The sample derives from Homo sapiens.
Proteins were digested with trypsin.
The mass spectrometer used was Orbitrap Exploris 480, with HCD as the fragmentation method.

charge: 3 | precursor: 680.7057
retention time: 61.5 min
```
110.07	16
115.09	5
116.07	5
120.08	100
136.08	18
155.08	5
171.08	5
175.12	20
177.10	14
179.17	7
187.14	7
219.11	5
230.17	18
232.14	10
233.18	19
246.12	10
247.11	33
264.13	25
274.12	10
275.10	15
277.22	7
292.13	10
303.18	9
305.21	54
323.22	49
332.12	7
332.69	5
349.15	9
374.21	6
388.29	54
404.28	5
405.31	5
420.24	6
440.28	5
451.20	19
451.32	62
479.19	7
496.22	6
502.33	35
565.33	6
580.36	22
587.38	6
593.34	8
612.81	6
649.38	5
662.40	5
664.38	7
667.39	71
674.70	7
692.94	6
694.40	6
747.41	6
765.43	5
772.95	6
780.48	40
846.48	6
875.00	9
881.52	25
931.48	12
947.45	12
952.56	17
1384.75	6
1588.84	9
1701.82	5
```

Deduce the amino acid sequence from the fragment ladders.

The neutral mass is 2039.095 Da for the 3+ precursor at m/z 680.7057.

y series, C-terminal residue first, counted from water plus a proton (19.018):
y1 451.32: +432.30 = K(+304.21)
y2 580.36: +129.04 = E
y3 667.39: +87.03 = S
y4 780.48: +113.09 = L/I
y5 881.52: +101.04 = T
y6 952.56: +71.04 = A
MH+ - last y ion: 1087.54 = a gap, not read here

b-ion ladder, read starting at the N-terminus, from a single proton (1.007):
b2 292.13: +291.12 = possibly Q + Y (order not shown)
b3 349.15: +57.02 = G
b4 496.22: +147.07 = F

Joining the ladders at b 496.22 and y 952.56: 592.33 = possibly C(+57.02) + K(+304.21) (order not shown)

Partial sequence: <291.12>GF<592.33>ATLSEK[+304.2071]. Mass does not tell L from I, so L stands for either.

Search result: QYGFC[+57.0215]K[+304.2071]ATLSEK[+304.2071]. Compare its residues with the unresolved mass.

291.12: QY, 291.122 by calculation
592.33: C[+57.0215]K[+304.2071], 592.333 by calculation
Total: 2039.101 Da calculated, 2039.095 Da from the precursor.

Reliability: high, 99%
Ion assignments:
mz,ion
120.08,Imm-F
667.39,y3
451.32,y1
305.21,intact tag
780.48,y4
881.52,y5
264.13,a2
580.36,y2
136.08,Imm-Y
952.56,y6
275.10,b2-NH3
274.12,b2-H2O
292.13,b2
875.00,y10^2
349.15,b3
593.34,int(C[+57.0215]K[+304.2071])
479.19,b4-NH3
332.12,b3-NH3
664.38,int(C[+57.0215]K[+304.2071]A)
674.70,prec-H2O^3
692.94,y7^2
846.48,y9^2
772.95,y8^2
496.22,b4
649.38,y3-H2O